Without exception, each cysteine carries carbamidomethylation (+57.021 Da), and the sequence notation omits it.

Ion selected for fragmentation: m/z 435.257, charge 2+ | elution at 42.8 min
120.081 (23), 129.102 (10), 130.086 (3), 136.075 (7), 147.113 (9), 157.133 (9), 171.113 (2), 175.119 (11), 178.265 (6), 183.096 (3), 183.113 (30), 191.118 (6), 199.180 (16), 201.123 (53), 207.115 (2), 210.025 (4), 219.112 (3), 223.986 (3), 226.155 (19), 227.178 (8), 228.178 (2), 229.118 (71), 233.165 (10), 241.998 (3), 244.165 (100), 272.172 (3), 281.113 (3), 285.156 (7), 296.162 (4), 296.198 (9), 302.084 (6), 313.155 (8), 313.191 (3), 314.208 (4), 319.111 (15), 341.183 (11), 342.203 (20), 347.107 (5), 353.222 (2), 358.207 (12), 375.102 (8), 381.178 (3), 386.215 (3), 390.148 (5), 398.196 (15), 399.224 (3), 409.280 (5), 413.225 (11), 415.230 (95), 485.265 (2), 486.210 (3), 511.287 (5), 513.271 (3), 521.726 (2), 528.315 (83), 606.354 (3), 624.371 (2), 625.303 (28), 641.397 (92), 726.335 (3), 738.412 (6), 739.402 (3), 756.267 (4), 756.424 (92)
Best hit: LDLLGNPK
Reliability: 0.99
PTMs: none
Formula: C39H68N10O12
Explained intensity: 70%
Protein: Carboxylesterase 1D (Ces1d, Q8VCT4)
Location: 305-312
What each peak is: {"y1": 147.113, "y2": 244.165, "y3": 358.207, "y4": 415.230, "y5": 528.315, "y6": 641.397, "y7": 756.424, "b2": 229.118, "b3": 342.203, "y1-H2O": 129.102, "y1-NH3": 130.086, "y2-H2O": 226.155, "y3-NH3": 341.183, "y5-NH3": 511.287, "y6-NH3": 624.371, "y7-H2O": 738.412, "y7-NH3": 739.402, "a2": 201.123, "a3": 314.208, "int(LG)": 171.113, "int(LGN)": 285.156, "int(DLLG)": 399.224}

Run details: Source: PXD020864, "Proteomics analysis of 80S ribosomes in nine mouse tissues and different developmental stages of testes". The sample derives from Mus musculus. Conditions of this sample: material: liver; time: adult; extract: 80S ribosome (monosome) proteins. The protease used was trypsin. Instrument and fragmentation method: Orbitrap Fusion Lumos, HCD.